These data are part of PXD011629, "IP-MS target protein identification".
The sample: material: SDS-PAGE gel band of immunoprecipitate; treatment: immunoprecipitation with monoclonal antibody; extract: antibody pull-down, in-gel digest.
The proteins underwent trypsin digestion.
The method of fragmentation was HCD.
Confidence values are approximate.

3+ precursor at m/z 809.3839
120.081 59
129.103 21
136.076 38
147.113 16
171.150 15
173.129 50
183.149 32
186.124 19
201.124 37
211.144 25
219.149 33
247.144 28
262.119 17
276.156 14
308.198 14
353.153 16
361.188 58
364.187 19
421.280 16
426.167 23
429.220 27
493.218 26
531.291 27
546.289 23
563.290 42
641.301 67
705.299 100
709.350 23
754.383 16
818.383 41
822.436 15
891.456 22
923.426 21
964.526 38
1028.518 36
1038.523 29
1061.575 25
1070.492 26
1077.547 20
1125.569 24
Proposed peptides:
1. TVYFDFQVGDEPPILPDM(+15.99)GNR (90%)
Modifications: oxidation on M18 | Chemical formula: C109H160N26O35S | Theoretical neutral mass: 2425.1260 Da | Error: +1.6 ppm | Matched intensity: 67% | Bond coverage: 7 of 20 | Protein's organism: Homo sapiens | Neutral mass: 2425.130 Da | Order not shown by the fragments: T1-V2, F4-E11, P13-I14, P16-D17, M18-R21
Peak labels:
Imm-F: 120.081
Imm-Y: 136.076
a2: 173.129
int. PI-CO: 183.149
b2: 201.124
int. PI: 211.144
int. PPI: 308.198
y6 2+: 353.153
b3: 364.187
int. PPIL: 421.280
int. YFD: 426.167
y4-CH4SO: 429.220
y4: 493.218
y10-CH4SO 2+: 531.291
y10 2+: 563.290
y6-CH4SO: 641.301
y6: 705.299
y7-CH4SO: 754.383
y7: 818.383
y9-CH4SO: 964.526
y9: 1028.518
y10-CH4SO: 1061.575
y10: 1125.569